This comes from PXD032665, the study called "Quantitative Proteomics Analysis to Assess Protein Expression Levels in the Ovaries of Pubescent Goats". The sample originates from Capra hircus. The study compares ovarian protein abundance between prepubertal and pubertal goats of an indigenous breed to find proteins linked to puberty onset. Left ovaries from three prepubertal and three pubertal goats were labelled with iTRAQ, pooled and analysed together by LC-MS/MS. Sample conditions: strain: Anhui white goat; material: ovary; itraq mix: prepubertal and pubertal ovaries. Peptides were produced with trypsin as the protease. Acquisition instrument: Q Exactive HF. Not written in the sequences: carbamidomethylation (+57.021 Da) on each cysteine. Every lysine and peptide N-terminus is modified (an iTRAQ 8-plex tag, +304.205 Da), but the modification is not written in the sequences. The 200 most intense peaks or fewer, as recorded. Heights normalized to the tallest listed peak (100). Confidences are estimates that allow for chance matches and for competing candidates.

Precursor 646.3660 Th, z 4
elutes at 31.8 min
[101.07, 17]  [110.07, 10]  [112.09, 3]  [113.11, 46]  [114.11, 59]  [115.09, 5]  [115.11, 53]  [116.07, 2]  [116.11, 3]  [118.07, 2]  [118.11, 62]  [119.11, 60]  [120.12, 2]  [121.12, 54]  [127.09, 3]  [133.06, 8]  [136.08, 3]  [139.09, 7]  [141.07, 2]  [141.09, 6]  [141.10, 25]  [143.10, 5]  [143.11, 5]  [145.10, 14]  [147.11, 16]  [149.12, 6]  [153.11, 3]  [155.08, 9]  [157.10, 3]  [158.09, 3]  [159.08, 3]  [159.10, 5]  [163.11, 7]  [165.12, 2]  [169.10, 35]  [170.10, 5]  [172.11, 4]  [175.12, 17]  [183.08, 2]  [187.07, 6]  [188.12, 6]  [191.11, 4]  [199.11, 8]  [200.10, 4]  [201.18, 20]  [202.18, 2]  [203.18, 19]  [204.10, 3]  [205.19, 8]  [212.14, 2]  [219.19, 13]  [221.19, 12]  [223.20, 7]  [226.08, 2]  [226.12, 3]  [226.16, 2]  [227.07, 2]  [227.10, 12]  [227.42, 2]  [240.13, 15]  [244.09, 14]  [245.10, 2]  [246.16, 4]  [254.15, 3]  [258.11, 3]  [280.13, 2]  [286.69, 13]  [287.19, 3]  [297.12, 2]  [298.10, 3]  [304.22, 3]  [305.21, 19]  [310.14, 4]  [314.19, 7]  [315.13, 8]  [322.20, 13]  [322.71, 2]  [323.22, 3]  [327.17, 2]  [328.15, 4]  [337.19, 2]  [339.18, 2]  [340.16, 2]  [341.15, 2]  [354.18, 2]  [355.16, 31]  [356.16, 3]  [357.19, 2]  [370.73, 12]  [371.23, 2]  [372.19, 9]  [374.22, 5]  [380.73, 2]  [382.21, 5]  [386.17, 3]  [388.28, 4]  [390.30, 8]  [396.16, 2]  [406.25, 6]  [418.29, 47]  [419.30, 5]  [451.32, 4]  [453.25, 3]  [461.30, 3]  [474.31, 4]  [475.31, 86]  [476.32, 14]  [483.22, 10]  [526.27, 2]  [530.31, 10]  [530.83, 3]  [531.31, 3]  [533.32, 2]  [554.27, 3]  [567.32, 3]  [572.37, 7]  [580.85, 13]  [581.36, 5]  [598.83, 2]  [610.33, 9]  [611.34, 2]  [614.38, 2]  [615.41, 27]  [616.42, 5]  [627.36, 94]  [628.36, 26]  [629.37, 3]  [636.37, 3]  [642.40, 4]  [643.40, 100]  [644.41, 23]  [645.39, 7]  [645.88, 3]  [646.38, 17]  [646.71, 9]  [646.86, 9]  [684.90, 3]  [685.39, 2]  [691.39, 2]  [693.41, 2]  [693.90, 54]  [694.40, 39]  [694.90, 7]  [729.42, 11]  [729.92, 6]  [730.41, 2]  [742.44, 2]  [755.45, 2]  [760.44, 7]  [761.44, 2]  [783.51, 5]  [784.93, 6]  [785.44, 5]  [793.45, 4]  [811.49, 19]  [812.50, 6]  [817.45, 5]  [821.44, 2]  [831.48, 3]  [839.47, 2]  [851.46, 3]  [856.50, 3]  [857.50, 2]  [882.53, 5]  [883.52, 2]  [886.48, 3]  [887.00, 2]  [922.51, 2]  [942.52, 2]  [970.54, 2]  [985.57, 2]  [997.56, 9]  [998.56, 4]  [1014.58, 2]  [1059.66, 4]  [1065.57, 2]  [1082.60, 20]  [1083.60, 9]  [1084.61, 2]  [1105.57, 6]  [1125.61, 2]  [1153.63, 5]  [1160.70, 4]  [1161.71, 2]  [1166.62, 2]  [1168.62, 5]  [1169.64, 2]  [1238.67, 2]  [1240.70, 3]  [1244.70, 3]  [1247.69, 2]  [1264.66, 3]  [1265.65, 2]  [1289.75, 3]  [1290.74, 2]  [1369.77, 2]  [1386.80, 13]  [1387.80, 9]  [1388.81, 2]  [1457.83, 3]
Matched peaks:
175.12	y1
246.16	y2
374.22	y3
530.31	y5
627.36	y6
314.19	y6(2+)
1059.66	y7
1160.70	y8
580.85	y8(2+)
1289.75	y9
1386.80	y10
693.90	y10(2+)
1457.83	y11
729.42	y11(2+)
793.45	y12(2+)
886.48	y14(2+)
970.54	y16(2+)
418.29	b1
475.31	b2
572.37	b3
643.40	b4
811.49	b6
882.53	b7
997.56	b8
1125.61	b9
158.09	y1-NH3
357.19	y3-NH3
610.33	y6-NH3
636.37	y9-H2O(2+)
1369.77	y10-NH3
684.90	y10-H2O(2+)
685.39	y10-NH3(2+)
784.93	y12-NH3(2+)
390.30	a1
615.41	a4
127.09	internal GP-CO
155.08	internal GP
157.10	internal GV
159.08	internal AD-CO
169.10	internal PA
172.11	internal QA-CO
187.07	internal AD
199.11	internal PE-CO
200.10	internal QA
226.12	internal GPA
227.10	internal PE
240.13	internal APA
244.09	internal DQ
254.15	internal PGV
258.11	internal AAD
310.14	internal PET-H2O
315.13	internal ADQ
328.15	internal PET
355.16	internal PAAD
382.21	internal PGVQ
386.17	internal AADQ
453.25	internal PGVQA
483.22	internal PAADQ
760.44	internal PETK
857.50	internal PETKP
101.07	immonium Q
112.09	immonium R-NH3
113.11	reporter
114.11	reporter
115.11	reporter
116.11	reporter
118.11	reporter
119.11	reporter
120.12	reporter
121.12	reporter
170.10	internal PA+i
245.10	internal DQ+i
356.16	internal PAAD+i
419.30	b1+i
476.32	b2+i
581.36	y8(2+)+i
616.42	a4+i
628.36	y6+i
629.37	y6+2i
644.41	b4+i
694.40	y10(2+)+i
694.90	y10(2+)+2i
729.92	y11(2+)+i
761.44	internal PETK+i
785.44	y12-NH3(2+)+i
812.50	b6+i
883.52	b7+i
998.56	b8+i
1161.71	y8+i
1387.80	y10+i
1388.81	y10+2i
Assignment: LGPAPAADQAPETKPGVQAR (99%)
Modified residues: only the fixed ones | Elemental formula: C99[13C]14H188N32[15N]2O34 | Mass error: -3.4 ppm | Explained intensity: 70% | Bonds covered: 17 of 19 | Stretches of unproven order: P5-A6, G16-V17